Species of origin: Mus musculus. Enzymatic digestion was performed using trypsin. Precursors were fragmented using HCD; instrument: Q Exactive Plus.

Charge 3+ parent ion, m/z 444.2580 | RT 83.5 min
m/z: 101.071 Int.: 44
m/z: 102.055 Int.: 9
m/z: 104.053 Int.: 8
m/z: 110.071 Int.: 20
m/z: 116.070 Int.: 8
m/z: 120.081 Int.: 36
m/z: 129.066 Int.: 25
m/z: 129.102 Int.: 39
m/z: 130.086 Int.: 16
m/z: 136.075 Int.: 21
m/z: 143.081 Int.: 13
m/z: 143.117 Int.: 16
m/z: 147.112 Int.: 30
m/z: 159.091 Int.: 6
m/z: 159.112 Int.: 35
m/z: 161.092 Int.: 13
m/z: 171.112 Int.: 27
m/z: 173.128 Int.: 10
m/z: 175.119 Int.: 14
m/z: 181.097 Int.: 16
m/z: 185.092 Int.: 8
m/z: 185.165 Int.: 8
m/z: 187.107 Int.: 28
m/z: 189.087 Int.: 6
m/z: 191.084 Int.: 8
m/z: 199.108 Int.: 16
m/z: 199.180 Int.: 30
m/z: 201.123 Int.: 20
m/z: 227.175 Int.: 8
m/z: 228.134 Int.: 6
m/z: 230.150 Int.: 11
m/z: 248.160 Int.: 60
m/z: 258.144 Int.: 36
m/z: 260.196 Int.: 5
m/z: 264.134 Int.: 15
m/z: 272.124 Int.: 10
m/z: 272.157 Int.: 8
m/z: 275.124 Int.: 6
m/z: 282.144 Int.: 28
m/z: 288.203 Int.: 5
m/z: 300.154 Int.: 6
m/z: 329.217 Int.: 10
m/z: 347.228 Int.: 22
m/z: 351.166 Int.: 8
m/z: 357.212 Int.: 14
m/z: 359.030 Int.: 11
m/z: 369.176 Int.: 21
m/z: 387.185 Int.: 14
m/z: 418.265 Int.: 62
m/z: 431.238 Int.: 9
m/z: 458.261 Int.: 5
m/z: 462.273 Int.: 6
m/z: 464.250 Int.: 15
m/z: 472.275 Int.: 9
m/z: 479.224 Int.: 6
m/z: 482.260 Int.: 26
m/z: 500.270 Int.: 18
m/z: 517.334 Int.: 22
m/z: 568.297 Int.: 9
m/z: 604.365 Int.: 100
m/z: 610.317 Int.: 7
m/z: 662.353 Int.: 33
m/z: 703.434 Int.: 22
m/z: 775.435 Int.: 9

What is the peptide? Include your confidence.
GAPTTSLVSVAVTK
Est. probability: 99%

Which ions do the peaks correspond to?
y1 147.112
y2 248.160
y3 347.228
y4 418.265
y5 517.334
y6 604.365
y7 703.434
b2 129.066
y1-H2O 129.102
y1-NH3 130.086
y2-H2O 230.150
y2-NH3++ 116.070
y3-H2O 329.217
y4-NH3++ 201.123
b7-H2O 610.317
a2 101.071
SVA internal 258.144
PTT-H2O internal 282.144
PTT internal 300.154
VSVA internal 357.212
PTTS internal 387.185
PTTSL internal 500.270